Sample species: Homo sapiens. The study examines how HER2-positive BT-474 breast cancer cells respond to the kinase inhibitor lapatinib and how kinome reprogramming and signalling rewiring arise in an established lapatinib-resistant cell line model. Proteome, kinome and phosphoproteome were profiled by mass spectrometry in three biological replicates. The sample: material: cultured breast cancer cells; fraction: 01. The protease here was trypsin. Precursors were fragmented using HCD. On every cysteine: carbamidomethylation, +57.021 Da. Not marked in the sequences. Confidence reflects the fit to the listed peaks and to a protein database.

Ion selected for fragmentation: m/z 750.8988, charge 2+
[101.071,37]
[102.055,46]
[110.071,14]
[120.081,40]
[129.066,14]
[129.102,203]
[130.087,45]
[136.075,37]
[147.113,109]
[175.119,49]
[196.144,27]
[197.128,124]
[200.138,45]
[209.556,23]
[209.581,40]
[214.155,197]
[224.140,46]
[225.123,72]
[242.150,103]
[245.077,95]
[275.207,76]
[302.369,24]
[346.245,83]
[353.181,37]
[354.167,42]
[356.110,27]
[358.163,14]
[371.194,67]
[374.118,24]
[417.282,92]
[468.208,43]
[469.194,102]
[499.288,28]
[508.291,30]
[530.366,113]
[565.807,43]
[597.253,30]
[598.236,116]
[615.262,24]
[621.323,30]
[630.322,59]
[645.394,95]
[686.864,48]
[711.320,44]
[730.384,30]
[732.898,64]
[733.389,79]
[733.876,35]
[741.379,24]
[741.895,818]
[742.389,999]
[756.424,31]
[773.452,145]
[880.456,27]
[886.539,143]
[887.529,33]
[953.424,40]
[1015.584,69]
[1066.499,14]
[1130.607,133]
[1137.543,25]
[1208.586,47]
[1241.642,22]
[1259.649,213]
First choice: QLEDELQDLAAKK (high)
Modified residues: none
Molecular formula: C64H109N17O24
From protein: Serine/threonine-protein kinase MRCK beta (CDC42BPB, Q9Y5S2)
Protein positions: 796-808
Protein's organism: Homo sapiens
Measured neutral mass: 1499.783 Da
Order taken from the database: none
Fragment assignments:
[101.071,37] [a(1)]
[102.055,46] [immonium E]
[110.071,14] [?]
[120.081,40] [?]
[129.066,14] [?]
[129.102,203] [y(1)-H2O]
[130.087,45] [y(1)-NH3]
[136.075,37] [?]
[147.113,109] [y(1)]
[175.119,49] [?]
[196.144,27] [?]
[197.128,124] [?]
[200.138,45] [int(AK)]
[209.556,23] [?]
[209.581,40] [?]
[214.155,197] [a(2)]
[224.140,46] [b(2)-H2O]
[225.123,72] [b(2)-NH3]
[242.150,103] [b(2)]
[245.077,95] [int(ED)]
[275.207,76] [y(2)]
[302.369,24] [?]
[346.245,83] [y(3)]
[353.181,37] [b(3)-H2O]
[354.167,42] [b(3)-NH3]
[356.110,27] [int(EDE-H2O)]
[358.163,14] [int(LED)]
[371.194,67] [b(3)]
[374.118,24] [int(EDE)]
[417.282,92] [y(4)]
[468.208,43] [b(4)-H2O]
[469.194,102] [b(4)-NH3]
[499.288,28] [y(9)-H2O++]
[508.291,30] [y(9)++]
[530.366,113] [y(5)]
[565.807,43] [y(10)++]
[597.253,30] [b(5)-H2O]
[598.236,116] [b(5)-NH3]
[615.262,24] [b(5)]
[621.323,30] [y(11)-H2O++]
[630.322,59] [y(11)++]
[645.394,95] [y(6)]
[686.864,48] [y(12)++]
[711.320,44] [b(6)-NH3]
[730.384,30] [?]
[732.898,64] [?]
[733.389,79] [?]
[733.876,35] [?]
[741.379,24] [?]
[741.895,818] [parent-H2O++]
[742.389,999] [parent-NH3++]
[756.424,31] [y(7)-NH3]
[773.452,145] [y(7)]
[880.456,27] [?]
[886.539,143] [y(8)]
[887.529,33] [?]
[953.424,40] [b(8)-H2O]
[1015.584,69] [y(9)]
[1066.499,14] [b(9)-H2O]
[1130.607,133] [y(10)]
[1137.543,25] [b(10)-H2O]
[1208.586,47] [b(11)-H2O]
[1241.642,22] [y(11)-H2O]
[1259.649,213] [y(11)]